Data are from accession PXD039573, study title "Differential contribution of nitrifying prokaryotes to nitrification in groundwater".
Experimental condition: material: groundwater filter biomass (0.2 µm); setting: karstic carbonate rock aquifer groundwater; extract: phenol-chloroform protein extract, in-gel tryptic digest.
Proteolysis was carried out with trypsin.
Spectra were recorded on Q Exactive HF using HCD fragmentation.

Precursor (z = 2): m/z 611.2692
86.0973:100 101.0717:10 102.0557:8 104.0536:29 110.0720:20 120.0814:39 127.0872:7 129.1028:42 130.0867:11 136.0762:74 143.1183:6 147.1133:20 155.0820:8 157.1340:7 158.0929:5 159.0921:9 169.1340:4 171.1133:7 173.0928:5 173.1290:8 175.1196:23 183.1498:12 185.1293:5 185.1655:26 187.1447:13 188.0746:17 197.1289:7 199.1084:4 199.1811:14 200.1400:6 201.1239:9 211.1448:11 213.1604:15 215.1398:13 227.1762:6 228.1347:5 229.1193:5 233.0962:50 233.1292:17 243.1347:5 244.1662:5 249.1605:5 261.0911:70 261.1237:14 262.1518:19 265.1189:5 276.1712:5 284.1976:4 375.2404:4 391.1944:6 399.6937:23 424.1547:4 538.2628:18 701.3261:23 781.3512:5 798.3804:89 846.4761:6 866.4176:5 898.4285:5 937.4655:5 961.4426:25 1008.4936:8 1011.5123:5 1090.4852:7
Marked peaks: y1 +R = 175.12; y2 +S = 262.15; y3 +E = 391.19; y4 +F = 538.26; y5 +Y = 701.33; y6 +P = 798.38; y6²⁺ = 399.69; y7 +Y = 961.44; y8 +E = 1090.49; b2 +ME = 261.09; b3 +Y = 424.15; y1-NH3 = 158.09; y4-NH3²⁺ = 261.12; y6-NH3 = 781.35; a2 = 233.10; immonium E = 102.06; immonium M = 104.05; immonium F = 120.08; immonium Y = 136.08
Assignment: MEYPYFESR - 99%
Elemental formula: C56H76N12O17S
Theoretical neutral mass: 1220.5172 Da
Intensity explained: 51%
Measured neutral mass: 1220.524 Da